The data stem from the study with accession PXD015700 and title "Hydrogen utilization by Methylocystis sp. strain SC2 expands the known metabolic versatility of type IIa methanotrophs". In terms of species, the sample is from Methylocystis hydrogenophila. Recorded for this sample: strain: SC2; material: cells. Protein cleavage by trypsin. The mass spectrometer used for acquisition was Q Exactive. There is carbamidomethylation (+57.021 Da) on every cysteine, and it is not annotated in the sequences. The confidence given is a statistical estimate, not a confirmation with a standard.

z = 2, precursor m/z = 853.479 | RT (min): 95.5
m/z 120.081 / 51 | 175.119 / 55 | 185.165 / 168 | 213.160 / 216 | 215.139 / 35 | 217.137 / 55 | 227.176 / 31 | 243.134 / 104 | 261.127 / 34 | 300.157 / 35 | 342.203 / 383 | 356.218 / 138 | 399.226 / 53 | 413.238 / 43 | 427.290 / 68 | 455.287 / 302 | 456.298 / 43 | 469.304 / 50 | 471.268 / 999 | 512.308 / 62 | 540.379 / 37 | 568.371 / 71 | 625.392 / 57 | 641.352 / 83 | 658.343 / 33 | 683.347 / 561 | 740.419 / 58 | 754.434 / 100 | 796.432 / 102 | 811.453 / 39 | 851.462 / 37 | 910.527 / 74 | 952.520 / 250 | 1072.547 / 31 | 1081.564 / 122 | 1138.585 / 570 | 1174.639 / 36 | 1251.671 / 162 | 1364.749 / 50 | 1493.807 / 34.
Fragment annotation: 175.119 = y1 +R | 471.268 = y4 +PQA | 683.347 = y6 +PD | 796.432 = y7 +I | 952.520 = y9 +VG | 1081.564 = y10 +E | 1138.585 = y11 +G | 1251.671 = y12 +L | 1364.749 = y13 +L | 1493.807 = y14 +E | 213.160 = b2 +VI | 342.203 = b3 +E | 455.287 = b4 +L | 568.371 = b5 +L | 625.392 = b6 +G | 754.434 = b7 +E | 910.527 = b9 +VG | 185.165 = a2 | 427.290 = a4 | 540.379 = a5 | 215.139 = int IE-CO | 227.176 = int LL | 243.134 = int IE | 300.157 = int LGE | 356.218 = int IEL | 399.226 = int LGEV | 413.238 = int ELLG | 469.304 = int IELL
Peptide call: VIELLGEVGIPDPQAR, 98%
Mods: none
Molecular formula: C76H128N20O24
Backbone bonds with an ion: 10 of 15
Measured neutral mass: 1704.943 Da
Order taken from the database: V1-I2, V8-G9, P11-D12, P13-A15